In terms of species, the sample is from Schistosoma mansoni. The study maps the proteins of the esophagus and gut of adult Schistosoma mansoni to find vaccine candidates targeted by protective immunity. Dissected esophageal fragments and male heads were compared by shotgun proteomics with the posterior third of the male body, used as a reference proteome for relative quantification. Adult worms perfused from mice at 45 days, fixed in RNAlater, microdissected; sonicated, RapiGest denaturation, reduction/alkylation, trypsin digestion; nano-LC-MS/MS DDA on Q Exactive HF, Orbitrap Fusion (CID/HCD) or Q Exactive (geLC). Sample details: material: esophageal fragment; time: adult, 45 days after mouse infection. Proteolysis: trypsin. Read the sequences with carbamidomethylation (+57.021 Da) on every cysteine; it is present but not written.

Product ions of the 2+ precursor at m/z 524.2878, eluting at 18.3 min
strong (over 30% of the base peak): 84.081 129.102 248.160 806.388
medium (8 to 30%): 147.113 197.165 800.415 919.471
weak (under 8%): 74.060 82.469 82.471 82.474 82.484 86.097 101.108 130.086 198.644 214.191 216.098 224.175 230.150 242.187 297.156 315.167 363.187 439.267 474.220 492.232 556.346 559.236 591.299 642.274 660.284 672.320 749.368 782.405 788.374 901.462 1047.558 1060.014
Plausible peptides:
1. KLGGTVEDTK, very strong, 99%
Mods: none | Molecular formula: C44H78N12O17 | Calculated monoisotopic mass: 1046.5608 Da | Error: +0.2 ppm | Backbone bonds with an ion: 8 of 9 | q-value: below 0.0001 | Species: Schistosoma mansoni | Stretches of unproven order: G4-T5
Peak labels: 74.060 is immonium T | 84.081 is immonium K-NH3 | 86.097 is immonium L/I | 101.108 is a1 | 129.102 is y1-H2O | 130.086 is y1-NH3 | 147.113 is y1 | 214.191 is a2 | 216.098 is int GGT | 224.175 is b2-H2O | 230.150 is y2-H2O | 242.187 is b2 | 248.160 is y2 | 315.167 is int GGTV | 363.187 is y3 | 439.267 is b5-H2O | 474.220 is y4-H2O | 492.232 is y4 | 556.346 is b6 | 591.299 is y5 | 749.368 is y7 | 782.405 is b8-H2O | 788.374 is y8-H2O | 800.415 is b8 | 806.388 is y8 | 901.462 is b9 | 919.471 is y9